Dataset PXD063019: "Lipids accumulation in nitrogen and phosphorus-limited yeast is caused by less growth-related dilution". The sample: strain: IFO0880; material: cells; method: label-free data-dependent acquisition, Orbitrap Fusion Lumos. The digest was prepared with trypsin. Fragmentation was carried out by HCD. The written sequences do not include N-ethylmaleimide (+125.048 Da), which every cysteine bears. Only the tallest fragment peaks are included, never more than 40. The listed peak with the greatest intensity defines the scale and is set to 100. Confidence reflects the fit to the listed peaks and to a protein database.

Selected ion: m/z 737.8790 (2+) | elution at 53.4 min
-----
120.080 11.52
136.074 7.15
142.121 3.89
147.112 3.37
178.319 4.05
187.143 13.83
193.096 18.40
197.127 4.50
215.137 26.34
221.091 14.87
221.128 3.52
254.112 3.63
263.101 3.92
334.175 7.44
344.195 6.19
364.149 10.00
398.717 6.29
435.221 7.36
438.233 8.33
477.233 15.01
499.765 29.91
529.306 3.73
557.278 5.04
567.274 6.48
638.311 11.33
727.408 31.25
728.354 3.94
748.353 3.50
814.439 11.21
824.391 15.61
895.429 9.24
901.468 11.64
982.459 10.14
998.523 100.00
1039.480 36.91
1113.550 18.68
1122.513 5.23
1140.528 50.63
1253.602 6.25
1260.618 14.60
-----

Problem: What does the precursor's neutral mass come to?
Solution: 1473.743 Da, calculated as (m/z − 1.00728) × 2.

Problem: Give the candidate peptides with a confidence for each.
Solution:
- LTFDPSSPTGPTVR, 99%

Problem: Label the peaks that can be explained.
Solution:
ion	m/z
imm(F)	120.080
a2	187.143
b2-H2O	197.127
b2	215.137
internal FD	263.101
b3-H2O	344.195
internal TFD	364.149
y8-H2O++	398.717
b4	477.233
y10++	499.765
y5	529.306
y11++	557.278
y7	727.408
b7	748.353
y8	814.439
y9	901.468
y10	998.523
y11	1113.550
y12	1260.618